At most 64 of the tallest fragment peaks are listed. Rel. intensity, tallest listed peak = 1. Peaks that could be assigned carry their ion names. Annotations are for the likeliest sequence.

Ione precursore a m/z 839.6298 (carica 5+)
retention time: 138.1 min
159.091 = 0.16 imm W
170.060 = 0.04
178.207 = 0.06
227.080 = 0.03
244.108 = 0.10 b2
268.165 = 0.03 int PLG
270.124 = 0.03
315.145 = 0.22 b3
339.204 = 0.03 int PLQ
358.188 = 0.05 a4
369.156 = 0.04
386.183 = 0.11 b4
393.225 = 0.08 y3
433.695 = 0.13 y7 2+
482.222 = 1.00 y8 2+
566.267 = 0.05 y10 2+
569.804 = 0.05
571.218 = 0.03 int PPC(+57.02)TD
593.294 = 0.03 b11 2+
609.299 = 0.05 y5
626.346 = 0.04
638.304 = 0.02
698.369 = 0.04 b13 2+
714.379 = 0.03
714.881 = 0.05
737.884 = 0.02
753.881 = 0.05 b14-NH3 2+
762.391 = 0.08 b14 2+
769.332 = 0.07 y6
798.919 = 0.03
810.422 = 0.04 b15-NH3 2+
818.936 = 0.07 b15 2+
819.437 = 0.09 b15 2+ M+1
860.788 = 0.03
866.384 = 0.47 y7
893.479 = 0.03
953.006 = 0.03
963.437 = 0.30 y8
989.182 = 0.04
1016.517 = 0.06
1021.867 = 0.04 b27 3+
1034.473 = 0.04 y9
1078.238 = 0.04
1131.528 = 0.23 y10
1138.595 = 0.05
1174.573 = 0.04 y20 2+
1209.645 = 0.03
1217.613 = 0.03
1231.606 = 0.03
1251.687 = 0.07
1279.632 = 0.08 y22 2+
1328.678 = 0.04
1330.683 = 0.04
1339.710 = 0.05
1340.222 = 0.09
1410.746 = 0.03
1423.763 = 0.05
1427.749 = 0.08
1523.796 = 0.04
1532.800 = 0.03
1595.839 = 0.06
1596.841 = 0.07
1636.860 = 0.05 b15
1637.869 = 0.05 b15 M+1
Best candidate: WGAAPYQGRPTPLQLPLGFLYVHHTYVPAPPC(+57.02)TDFAR [fairly confident]
Mods: carbamidomethylation on C32 | Molecular formula: C198H285N51O49S | Calculated mass: 4193.1098 Da | Precursor mass error: +0.7 ppm | Explained intensity: 72% | Bond coverage: 15 of 36 | From protein: Peptidoglycan recognition protein 2 (PGLYRP2, F6YYJ9) | Protein's organism: Macaca mulatta | Precursor neutral mass: 4193.113 Da | Residues whose order the peaks leave open: W1-G2, P5-T11, P12-L13, P16-L17, G18-V27, T33-D34, F35-R37

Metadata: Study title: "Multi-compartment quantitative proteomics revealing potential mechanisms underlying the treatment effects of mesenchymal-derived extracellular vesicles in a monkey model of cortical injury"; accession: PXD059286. Organism of origin: Macaca mulatta. Experimental condition: material: depleted plasma; health: cortical injury of primary motor cortex; time: 14 days after injury (before second infusion). The protease here was trypsin. Instrument: Orbitrap Fusion Lumos, HCD.